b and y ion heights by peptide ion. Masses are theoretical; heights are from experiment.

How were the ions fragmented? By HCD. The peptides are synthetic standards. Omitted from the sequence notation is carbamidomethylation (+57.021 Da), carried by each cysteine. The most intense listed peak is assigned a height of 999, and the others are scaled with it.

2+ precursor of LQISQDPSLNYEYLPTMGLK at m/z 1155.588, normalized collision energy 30
m=147.113 h=40 "y1+"
m=242.150 h=999 "b2+"
m=260.197 h=20 "y2+"
m=317.218 h=110 "y3+"
m=355.234 h=170 "b3+"
m=442.266 h=90 "b4+"
m=448.259 h=80 "y4+"
m=549.307 h=40 "y5+"
m=570.325 h=20 "b5+"
m=646.359 h=859 "y6+"
m=685.352 h=90 "b6+"
m=759.443 h=170 "y7+"
m=813.416 h=30 "y14++"
m=922.507 h=110 "y8+"
m=1051.549 h=90 "y9+"
m=1214.613 h=60 "y10+"
m=1328.656 h=70 "y11+"
m=1441.740 h=10 "y12+"
m=1625.824 h=90 "y14+"

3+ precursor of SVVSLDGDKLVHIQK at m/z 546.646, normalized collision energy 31
m=147.113 h=44 "y1+"
m=187.108 h=505 "b2+"
m=275.171 h=99 "y2+"
m=286.176 h=44 "b3+"
m=388.255 h=88 "y3+"
m=433.285 h=11 "y7++"
m=519.309 h=99 "y9++"
m=525.314 h=121 "y4+"
m=576.822 h=143 "y10++"
m=624.383 h=66 "y5+"
m=633.364 h=198 "y11++"
m=676.880 h=648 "y12++"
m=682.383 h=22 "b13++"
m=726.414 h=999 "y13++"
m=737.467 h=55 "y6+"
m=775.949 h=22 "y14++"
m=865.562 h=44 "y7+"
m=980.589 h=11 "y8+"
m=1037.610 h=66 "y9+"
m=1152.637 h=66 "y10+"
m=1265.721 h=22 "y11+"

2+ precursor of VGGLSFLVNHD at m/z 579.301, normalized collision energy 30
m=134.045 h=190 "y1+"
m=157.097 h=290 "b2+"
m=214.119 h=689 "b3+"
m=271.104 h=350 "y2+"
m=327.203 h=150 "b4+"
m=385.147 h=480 "y3+"
m=484.215 h=420 "y4+"
m=561.303 h=100 "b6+"
m=597.299 h=480 "y5+"
m=674.387 h=90 "b7+"
m=744.367 h=480 "y6+"
m=831.400 h=999 "y7+"
m=944.484 h=80 "y8+"
m=1001.505 h=270 "y9+"
m=1058.526 h=579 "y10+"

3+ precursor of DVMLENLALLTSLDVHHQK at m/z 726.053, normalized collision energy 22
m=215.103 h=270 "b2+"
m=346.143 h=180 "b3+"
m=459.227 h=80 "b4+"
m=588.270 h=30 "b5+"
m=589.320 h=20 "y10++"
m=645.862 h=20 "y11++"
m=681.380 h=100 "y12++"
m=737.922 h=50 "y13++"
m=794.944 h=220 "y14++"
m=815.397 h=20 "b7+"
m=859.465 h=669 "y15++"
m=916.007 h=689 "y16++"
m=981.527 h=999 "y17++"
m=1064.548 h=10 "y9+"